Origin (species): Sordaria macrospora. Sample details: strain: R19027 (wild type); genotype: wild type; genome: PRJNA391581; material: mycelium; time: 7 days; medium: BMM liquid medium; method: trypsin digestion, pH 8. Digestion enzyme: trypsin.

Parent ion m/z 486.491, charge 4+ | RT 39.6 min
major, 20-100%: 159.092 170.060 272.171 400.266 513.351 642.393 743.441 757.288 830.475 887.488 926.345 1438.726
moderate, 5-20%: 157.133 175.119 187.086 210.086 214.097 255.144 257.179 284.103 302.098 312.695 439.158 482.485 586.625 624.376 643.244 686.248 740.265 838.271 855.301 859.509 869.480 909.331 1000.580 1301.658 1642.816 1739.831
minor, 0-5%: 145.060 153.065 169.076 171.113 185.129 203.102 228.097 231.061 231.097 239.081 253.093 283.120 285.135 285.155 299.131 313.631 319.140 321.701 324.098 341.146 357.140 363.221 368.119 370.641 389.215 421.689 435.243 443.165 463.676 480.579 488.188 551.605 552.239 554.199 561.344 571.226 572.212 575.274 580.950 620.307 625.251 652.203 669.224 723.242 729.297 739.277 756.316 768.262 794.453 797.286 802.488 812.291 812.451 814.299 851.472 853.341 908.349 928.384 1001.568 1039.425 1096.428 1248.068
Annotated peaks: 175.119 -> y1, 272.171 -> y2, 400.266 -> y3, 513.351 -> y4, 257.179 -> y4++, 642.393 -> y5, 321.701 -> y5++, 743.441 -> y6, 830.475 -> y7, 887.488 -> y8, 1000.580 -> y9, 1301.658 -> y12, 1438.726 -> y13, 1642.816 -> y15, 255.144 -> y2-NH3, 312.695 -> y5-H2O++, 363.221 -> y6-H2O++, 869.480 -> y8-H2O, 435.243 -> y8-H2O++, 1739.831 -> y16-NH3, 283.120 -> b2-H2O, 284.103 -> b2-NH3, 488.188 -> b4-NH3, 625.251 -> b5-NH3, 370.641 -> b6-NH3++, 855.301 -> b7-NH3, 926.345 -> b8-NH3, 463.676 -> b8-NH3++, 1039.425 -> b9-NH3, 145.060 -> int GS, 157.133 -> int AI-CO, 171.113 -> int IG, 185.129 -> int AI, 203.102 -> int TE-CO, 231.061 -> int DD, 231.097 -> int TE, 253.093 -> int HD, 285.135 -> int FH, 302.098 -> int DDA, 319.140 -> int NGF, 368.119 -> int HDD, 439.158 -> int HDDA, 159.092 -> imm W
Interpretation: WNGFHDDAIGSTELKPR
Assignment confidence: confident, 99%
Not ruled out: none found
Modified residues: none; Monoisotopic mass: 1941.9333 Da; Intensity explained: 68%; Bonds covered: 12 of 16; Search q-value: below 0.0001; Organism: Sordaria macrospora; Precursor neutral mass: 1941.935 Da; Order not fixed by the main ion series: W1-N2, G3-F4, D6-A8